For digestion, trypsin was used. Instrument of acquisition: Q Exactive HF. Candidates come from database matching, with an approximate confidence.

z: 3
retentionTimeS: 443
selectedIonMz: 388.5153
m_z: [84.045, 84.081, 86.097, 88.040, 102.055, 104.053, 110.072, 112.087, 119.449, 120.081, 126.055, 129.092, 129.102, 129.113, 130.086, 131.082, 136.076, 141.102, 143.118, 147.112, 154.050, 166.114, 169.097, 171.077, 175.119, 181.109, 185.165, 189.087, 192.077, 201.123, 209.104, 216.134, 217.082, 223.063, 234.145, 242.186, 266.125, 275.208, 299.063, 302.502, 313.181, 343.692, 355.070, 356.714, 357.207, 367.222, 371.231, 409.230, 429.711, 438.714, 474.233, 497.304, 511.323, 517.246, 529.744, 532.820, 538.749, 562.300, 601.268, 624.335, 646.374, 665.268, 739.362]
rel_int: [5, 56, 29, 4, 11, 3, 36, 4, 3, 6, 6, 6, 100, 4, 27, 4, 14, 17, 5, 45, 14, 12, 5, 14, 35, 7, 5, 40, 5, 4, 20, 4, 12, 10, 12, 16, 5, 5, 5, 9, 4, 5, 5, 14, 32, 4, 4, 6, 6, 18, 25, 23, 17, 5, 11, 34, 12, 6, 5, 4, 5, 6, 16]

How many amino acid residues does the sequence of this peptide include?
10 residues in total.

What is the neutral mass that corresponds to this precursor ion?
A neutral mass of 1162.524 Da follows from (m/z − 1.00728) × 3.

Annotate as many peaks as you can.
147.112 = y1 +K; 234.145 = y2 +S; 624.335 = y5 +FDK; 739.362 = y6 +D; 438.714 = y7 2+ +H; 474.233 = y8 2+ +A; 538.749 = y9 2+ +E; 217.082 = b2 +SE; 129.102 = y1-H2O; 130.086 = y1-NH3; 216.134 = y2-H2O; 429.711 = y7-H2O 2+; 529.744 = y9-H2O 2+; 189.087 = a2; 84.045 = immonium E-H2O; 84.081 = immonium K-NH3; 88.040 = immonium D; 102.055 = immonium E; 110.072 = immonium H; 120.081 = immonium F

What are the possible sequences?
- SEAHDFDKSK (very high, 99%)